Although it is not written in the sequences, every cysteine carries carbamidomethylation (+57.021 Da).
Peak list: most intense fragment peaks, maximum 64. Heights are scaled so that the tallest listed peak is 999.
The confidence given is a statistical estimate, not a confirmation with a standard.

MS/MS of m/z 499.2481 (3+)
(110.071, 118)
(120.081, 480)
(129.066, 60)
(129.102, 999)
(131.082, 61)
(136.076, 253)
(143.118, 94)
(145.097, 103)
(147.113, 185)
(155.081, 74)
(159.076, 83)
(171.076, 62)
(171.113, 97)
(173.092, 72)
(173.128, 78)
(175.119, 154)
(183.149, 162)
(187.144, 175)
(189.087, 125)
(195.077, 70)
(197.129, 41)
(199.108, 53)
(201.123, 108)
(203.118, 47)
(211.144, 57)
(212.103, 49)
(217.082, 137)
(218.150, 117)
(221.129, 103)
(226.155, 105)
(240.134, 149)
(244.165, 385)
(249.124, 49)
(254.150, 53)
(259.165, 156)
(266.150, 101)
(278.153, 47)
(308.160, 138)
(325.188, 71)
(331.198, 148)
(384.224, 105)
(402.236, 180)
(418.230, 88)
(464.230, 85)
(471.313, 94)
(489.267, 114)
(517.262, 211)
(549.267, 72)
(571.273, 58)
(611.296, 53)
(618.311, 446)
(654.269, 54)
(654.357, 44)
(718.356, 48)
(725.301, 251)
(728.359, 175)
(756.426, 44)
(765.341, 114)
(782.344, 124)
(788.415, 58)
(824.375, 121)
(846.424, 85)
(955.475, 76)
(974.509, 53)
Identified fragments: y1+ +K at 147.113; y2+ +P at 244.165; y3+ +S at 331.198; y4+ +A at 402.236; y5+ +D at 517.262; y6+ +T at 618.311; y8+ +GL at 788.415; b2+ +SE at 217.082; b3++ +K at 173.092; b7+ at 765.341; y1-H2O+ at 129.102; y2-H2O+ at 226.155; y4-H2O+ at 384.224; a2+ at 189.087; immonium F at 120.081
Interpretation: SEKSEFGLTDASPK [99%]
PTMs: none
Formula: C64H102N16O25
Calculated monoisotopic mass: 1494.7202 Da
Error: +1.5 ppm
Explained intensity: 45%
Bond coverage: 10 of 13
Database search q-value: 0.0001
Source protein: ATP synthase-coupling factor 6, mitochondrial (A0A3Q0KUT8)
Position in protein: 52-65
Species: Schistosoma mansoni
Precursor neutral mass: 1494.722 Da
Order taken from the database: S1-E2, S4-F6

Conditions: Organism of origin: Schistosoma mansoni. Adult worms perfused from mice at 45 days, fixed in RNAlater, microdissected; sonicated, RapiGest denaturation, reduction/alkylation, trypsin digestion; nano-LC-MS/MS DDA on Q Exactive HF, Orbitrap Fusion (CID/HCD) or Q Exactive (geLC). The sample: material: esophageal fragment; time: adult, 45 days after mouse infection. The peptides come from proteins digested with trypsin.